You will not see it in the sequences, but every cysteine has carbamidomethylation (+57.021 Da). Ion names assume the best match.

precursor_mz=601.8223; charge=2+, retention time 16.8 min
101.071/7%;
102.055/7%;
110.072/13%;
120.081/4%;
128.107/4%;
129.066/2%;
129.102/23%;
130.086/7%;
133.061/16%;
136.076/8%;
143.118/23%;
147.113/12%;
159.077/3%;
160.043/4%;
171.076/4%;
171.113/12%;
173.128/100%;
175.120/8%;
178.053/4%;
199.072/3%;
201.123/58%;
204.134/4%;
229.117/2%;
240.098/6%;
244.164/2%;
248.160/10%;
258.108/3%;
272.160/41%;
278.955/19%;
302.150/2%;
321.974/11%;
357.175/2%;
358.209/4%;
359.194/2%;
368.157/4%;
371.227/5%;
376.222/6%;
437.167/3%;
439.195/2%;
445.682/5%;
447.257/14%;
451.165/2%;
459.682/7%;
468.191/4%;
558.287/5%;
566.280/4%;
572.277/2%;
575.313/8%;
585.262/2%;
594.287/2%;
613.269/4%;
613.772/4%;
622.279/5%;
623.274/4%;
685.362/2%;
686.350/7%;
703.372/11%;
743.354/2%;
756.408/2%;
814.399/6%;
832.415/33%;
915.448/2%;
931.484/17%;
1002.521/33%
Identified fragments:
101.071	Q immonium
102.055	E immonium
129.102	y1-H2O
130.086	y1-NH3
143.118	int. AV-CO
147.113	y1
171.113	int. AV
173.128	a2
201.123	b2
229.117	int. VE
240.098	int. EQ-H2O
244.164	a3
248.160	y2
258.108	int. EQ
272.160	b3
357.175	int. VEQ
358.209	y3-H2O
359.194	y3-NH3
371.227	b4
376.222	y3
447.257	y4
558.287	y5-NH3
575.313	y5
685.362	y6-H2O
686.350	y6-NH3
703.372	y6
814.399	y7-H2O
832.415	y7
931.484	y8
1002.521	y9
Hits: {"SIAVEQQAQTK": 0.99}
Modifications: none
Elemental formula: C50H87N15O19
Intensity explained: 74%
Protein match: Porphobilinogen deaminase, chloroplastic (LOC104239258, A0A1U7XYW1)
Position in protein: 44-54
Cleavage: one end was not made by the enzyme
Stretches of unproven order: S1-I2

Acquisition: Sample organism: Nicotiana benthamiana. Experimental condition: material: leaf GFP affinity capture eluate; extract: GFP-Trap pull-down, in-gel trypsin digest. The proteins had been digested by trypsin. MS used: Q Exactive.